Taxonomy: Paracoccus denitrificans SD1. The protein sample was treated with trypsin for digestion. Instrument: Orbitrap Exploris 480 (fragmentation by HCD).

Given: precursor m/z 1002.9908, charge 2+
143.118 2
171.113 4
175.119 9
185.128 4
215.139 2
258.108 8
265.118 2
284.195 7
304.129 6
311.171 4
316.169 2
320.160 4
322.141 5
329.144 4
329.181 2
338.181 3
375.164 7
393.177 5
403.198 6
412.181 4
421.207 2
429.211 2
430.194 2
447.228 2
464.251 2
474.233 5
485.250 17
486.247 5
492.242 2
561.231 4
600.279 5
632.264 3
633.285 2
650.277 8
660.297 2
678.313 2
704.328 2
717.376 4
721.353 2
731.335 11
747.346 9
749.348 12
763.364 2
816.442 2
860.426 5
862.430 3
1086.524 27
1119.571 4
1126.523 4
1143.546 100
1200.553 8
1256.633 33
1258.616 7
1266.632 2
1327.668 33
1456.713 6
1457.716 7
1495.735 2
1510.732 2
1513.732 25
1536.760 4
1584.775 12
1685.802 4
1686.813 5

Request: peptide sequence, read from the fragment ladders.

The uncharged mass of the precursor at m/z 1002.9908 (2+) is 2003.967 Da.

Take water plus a proton (19.018) as the start and read the y series from the C-terminus:
y1 175.119: +156.101 = R
y2 338.181: +163.062 = Y
y3 485.250: +147.069 = F
y4 600.279: +115.029 = D
y5 747.346: +147.067 = F
y6 860.426: +113.080 = L/I
y8 1086.524: +226.098 = a gap that could be E + P
y9 1143.546: +57.022 = G
y10 1256.633: +113.087 = L/I
y11 1327.668: +71.035 = A
y12 1456.713: +129.045 = E
y13 1513.732: +57.019 = G
y14 1584.775: +71.043 = A
How far from the last y ion to MH+? 420.20 = a stretch of undetermined residues

Series: b; read from: N-terminus; start: a proton (1.007):
b ion 320.160: +319.153 = a gap that could be R + Y
b ion 421.207: +101.047 = T
b ion 492.242: +71.035 = A
b ion 678.313: +186.071 = a gap that could be W, or A + D, or E + G
b ion 749.348: +71.035 = A
b ion 862.430: +113.082 = L/I

These steps get as far as [319.153]TAGEALG[226.098]LFDFYR, leaving the gaps open. Leu and Ile weigh the same, so both are written L.

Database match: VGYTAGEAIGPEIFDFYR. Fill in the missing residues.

319.153 = VGY (calculated 319.153)
226.098 = PE (calculated 226.095)
The peptide's calculated mass is 2003.963 Da.

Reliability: 99%
Annotated peaks: 1143.55 y9, 1256.63 y10, 1327.67 y11, 1086.52 y8, 1513.73 y13, 485.25 y3, 749.35 b8, 1584.78 y14, 731.34 b8-H2O, 747.35 y5, 175.12 y1, 258.11 internal AGE, 1457.72 y12 13C, 1456.71 y12, 304.13 internal GYT-H2O, 403.20 b4-H2O, 322.14 internal GYT, 474.23 b5-H2O, 393.18 internal GYTA, 860.43 y6, 600.28 y4, 1686.81 y15 13C, 320.16 b3, 185.13 internal AI, 329.14 internal AGEA, 1126.52 y9-NH3, 171.11 internal IG, 1685.80 y15, 862.43 b9, 338.18 y2, 492.24 b5, 678.31 b7, 660.30 b7-H2O, 421.21 b4, 265.12 internal YT, 721.35 a8, 143.12 internal IG-CO, 464.25 a5, 1495.74 y13-H2O